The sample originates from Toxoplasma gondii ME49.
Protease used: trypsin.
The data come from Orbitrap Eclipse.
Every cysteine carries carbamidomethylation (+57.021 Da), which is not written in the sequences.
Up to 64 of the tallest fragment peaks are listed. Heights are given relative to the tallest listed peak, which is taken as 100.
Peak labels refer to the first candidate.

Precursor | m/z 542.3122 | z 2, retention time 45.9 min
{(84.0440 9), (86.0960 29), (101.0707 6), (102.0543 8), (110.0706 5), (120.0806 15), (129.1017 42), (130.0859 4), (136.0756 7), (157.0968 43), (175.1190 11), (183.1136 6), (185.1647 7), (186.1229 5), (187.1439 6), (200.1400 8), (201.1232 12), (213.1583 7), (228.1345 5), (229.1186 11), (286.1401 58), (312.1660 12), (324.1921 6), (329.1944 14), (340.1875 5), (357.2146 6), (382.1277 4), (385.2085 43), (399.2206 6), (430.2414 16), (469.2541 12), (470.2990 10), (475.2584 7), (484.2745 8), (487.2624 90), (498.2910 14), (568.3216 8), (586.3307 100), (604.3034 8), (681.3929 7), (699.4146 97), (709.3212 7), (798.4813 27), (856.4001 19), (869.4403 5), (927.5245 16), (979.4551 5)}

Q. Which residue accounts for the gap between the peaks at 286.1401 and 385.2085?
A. They sit 99.0684 apart, and that matches valine (V) (residue mass 99.0684).

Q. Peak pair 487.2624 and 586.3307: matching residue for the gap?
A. The interval measures 99.0683 and matches valine (V), residue mass 99.0684.

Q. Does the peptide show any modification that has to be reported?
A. No, none to report.

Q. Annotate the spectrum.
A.
m/z 175.12: y1
m/z 329.19: y3
m/z 430.24: y4
m/z 487.26: y5
m/z 586.33: y6
m/z 699.41: y7
m/z 798.48: y8
m/z 927.52: y9
m/z 157.10: b2
m/z 286.14: b3
m/z 385.21: b4
m/z 498.29: b5
m/z 312.17: y3-NH3
m/z 469.25: y5-H2O
m/z 568.32: y6-H2O
m/z 129.10: a2
m/z 357.21: a4
m/z 470.30: a5
m/z 185.16: int VI-CO
m/z 201.12: int VE-CO
m/z 213.16: int VI
m/z 229.12: int VE
m/z 84.04: E-H2O immonium
m/z 86.10: L/I immonium
m/z 102.05: E immonium

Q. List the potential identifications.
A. GVEVIVGTPGR, almost certain, 99%

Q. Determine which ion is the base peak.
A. Assignment for m/z 586.3307: y6, i.e. the last 6 residues (VGTPGR), charge 1+.